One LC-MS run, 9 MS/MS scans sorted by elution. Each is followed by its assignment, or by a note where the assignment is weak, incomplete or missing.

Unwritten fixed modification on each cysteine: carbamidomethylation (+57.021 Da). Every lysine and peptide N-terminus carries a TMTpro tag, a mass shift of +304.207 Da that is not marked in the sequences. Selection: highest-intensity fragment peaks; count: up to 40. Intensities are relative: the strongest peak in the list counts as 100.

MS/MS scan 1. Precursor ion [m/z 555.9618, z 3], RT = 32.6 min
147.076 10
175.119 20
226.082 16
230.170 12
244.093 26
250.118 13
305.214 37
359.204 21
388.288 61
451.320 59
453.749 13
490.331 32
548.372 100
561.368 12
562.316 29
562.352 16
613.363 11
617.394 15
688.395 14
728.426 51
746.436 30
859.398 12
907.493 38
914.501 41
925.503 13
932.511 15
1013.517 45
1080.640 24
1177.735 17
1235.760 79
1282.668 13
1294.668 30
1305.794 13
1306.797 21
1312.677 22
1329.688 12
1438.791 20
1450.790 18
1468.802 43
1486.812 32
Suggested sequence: no peptide assigned

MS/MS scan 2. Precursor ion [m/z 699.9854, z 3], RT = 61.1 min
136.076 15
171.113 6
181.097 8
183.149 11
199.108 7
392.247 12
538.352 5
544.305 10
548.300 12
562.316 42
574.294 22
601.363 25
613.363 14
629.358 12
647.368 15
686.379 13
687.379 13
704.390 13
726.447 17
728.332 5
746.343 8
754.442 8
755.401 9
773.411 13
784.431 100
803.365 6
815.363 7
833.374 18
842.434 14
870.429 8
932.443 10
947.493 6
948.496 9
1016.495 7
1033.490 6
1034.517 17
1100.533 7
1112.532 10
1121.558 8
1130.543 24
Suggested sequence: SST(ph)PLPTVSS(ph)SAENTR (confidence 25%) or SST(ph)PLPTVSSS(ph)AENTR (confidence 20%) or SST(ph)PLPTVSSSAENT(ph)R (confidence 15%) or SS(ph)TPLPTVSS(ph)SAENTR (confidence 10%) or other (confidence 30%)
Same sequence; the site is what is uncertain.
Ion assignments (top candidate):
  392.25 b1
  562.32 b3-H3PO4
  746.34 y7-H3PO4
  833.37 y8-H3PO4
  842.43 a5
  870.43 b5
  932.44 y9-H3PO4
  1033.49 y10-H3PO4
  1130.54 y11-H3PO4

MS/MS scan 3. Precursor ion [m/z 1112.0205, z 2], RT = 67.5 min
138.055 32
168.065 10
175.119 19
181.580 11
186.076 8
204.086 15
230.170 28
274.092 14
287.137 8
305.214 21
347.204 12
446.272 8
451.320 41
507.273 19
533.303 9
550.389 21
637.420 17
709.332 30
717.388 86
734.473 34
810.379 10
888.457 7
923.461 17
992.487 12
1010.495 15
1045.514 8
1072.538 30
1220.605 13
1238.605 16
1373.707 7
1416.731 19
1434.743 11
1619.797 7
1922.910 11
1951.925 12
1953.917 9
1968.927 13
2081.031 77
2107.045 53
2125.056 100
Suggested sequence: SDSDTLSVETS(ph)PSSVATR (confidence 95%)
Ion assignments:
  175.12 y1
  305.21 intact tag
  347.20 y3
  446.27 y4
  507.27 b2
  533.30 y5
  709.33 b4
  717.39 y7
  810.38 b5
  923.46 b6
  992.49 b7-H2O
  1010.50 b7
  1220.61 b9-H2O
  1238.61 b9
  1416.73 y14-H3PO4

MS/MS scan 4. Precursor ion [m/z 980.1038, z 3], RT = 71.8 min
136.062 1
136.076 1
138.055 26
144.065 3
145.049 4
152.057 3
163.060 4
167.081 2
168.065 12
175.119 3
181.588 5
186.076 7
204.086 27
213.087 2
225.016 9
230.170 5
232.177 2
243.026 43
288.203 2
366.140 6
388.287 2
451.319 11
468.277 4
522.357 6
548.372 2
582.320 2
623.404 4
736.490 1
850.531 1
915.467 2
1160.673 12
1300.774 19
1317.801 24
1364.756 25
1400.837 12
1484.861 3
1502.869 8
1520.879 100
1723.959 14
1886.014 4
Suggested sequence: unidentified

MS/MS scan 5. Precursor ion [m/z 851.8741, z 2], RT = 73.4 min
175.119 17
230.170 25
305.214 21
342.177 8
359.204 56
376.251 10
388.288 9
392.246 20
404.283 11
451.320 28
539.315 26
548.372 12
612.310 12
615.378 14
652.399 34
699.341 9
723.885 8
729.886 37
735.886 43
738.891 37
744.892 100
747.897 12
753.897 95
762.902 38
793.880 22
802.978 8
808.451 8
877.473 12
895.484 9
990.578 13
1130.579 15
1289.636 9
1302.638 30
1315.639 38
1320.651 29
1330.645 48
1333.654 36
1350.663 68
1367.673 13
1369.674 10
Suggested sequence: SFISS(ph)SPSS(ph)PSR (confidence 40%) or SFIS(ph)SSPSS(ph)PSR (confidence 40%) or SFIS(ph)SSPS(ph)SPSR (confidence 5%) or SFISS(ph)SPS(ph)SPSR (confidence 5%)
Same sequence; the site is what is uncertain.
Ion assignments (top candidate):
  175.12 y1
  305.21 intact tag
  342.18 y3-NH3
  359.20 y3
  392.25 b1
  539.32 b2
  612.31 y6-H3PO4
  652.40 b3
  699.34 y7-H3PO4
  808.45 b5-H3PO4
  895.48 b6-H3PO4

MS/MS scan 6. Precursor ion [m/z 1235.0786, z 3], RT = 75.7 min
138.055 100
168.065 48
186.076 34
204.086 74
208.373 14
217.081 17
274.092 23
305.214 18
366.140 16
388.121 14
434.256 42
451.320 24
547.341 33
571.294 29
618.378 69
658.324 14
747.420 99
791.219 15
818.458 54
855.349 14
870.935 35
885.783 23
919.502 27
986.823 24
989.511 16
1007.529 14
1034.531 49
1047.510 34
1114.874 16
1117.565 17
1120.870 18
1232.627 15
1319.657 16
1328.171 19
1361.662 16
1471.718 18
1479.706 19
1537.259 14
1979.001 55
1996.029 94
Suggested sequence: not identified

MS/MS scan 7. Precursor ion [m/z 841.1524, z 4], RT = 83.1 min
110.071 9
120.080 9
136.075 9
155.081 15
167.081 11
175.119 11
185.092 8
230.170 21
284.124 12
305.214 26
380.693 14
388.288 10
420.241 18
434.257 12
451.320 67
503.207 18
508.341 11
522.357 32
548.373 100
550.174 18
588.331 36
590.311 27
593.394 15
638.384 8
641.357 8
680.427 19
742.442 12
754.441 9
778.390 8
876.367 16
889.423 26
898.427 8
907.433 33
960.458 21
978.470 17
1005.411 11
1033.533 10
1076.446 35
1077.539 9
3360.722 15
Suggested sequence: STS(ph)SEEAVATEAGGSSLDELQENHPK (confidence 20%) or S(ph)TSSEEAVATEAGGSSLDELQENHPK (confidence 15%) or ST(ph)SSEEAVATEAGGSSLDELQENHPK (confidence 15%) or STSS(ph)EEAVATEAGGSSLDELQENHPK (confidence 10%) or other (confidence 40%)
Same sequence; the site is what is uncertain.
Ion assignments (top candidate):
  110.07 H immonium
  305.21 intact tag
  451.32 y1
  548.37 y2
  778.39 b5-H3PO4
  876.37 b5
  907.43 b6-H3PO4
  978.47 b7-H3PO4
  1005.41 b6
  1076.45 b7
  1077.54 b8-H3PO4

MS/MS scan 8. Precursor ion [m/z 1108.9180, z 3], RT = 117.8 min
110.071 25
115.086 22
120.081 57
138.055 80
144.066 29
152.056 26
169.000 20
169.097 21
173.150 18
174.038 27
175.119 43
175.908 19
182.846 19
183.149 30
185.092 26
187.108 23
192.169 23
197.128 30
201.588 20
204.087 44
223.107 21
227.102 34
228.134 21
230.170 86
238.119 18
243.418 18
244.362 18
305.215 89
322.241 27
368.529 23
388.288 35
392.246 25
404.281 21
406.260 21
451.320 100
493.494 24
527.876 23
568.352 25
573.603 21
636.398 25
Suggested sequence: none found

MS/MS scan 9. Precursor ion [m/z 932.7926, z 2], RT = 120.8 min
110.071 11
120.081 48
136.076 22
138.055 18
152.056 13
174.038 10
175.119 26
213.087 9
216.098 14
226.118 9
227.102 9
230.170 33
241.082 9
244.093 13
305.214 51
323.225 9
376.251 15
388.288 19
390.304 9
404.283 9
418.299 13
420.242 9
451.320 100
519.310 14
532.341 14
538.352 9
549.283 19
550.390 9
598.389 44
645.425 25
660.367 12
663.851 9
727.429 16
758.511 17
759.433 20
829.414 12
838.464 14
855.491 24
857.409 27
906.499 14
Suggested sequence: no peptide assigned

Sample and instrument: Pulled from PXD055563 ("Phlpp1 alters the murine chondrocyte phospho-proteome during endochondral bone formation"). Source organism: Mus musculus. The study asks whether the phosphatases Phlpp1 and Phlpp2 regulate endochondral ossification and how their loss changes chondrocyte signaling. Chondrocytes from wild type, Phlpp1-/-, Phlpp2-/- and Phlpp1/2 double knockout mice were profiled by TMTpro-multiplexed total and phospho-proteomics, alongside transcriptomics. Sample conditions: material: chondrocytes; extract: phosphopeptide enriched (Fe-NTA); fraction: 05. Cleavage enzyme: trypsin. Analysis was carried out on Orbitrap Fusion Lumos.